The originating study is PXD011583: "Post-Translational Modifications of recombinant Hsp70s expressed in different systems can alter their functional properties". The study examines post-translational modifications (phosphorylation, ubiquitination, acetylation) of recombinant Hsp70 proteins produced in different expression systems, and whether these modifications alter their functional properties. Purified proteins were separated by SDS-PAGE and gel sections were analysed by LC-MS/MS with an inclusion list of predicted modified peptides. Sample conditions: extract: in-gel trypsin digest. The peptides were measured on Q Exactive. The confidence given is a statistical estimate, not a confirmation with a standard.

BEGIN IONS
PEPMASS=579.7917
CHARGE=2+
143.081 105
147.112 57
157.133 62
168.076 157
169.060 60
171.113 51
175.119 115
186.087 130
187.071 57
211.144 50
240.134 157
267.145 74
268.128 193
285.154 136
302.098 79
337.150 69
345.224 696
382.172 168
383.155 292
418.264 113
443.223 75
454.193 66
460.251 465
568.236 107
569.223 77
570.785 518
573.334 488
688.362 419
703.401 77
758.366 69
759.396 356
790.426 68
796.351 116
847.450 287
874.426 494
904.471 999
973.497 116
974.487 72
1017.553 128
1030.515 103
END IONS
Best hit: unidentified
Neutral mass: 1157.569 Da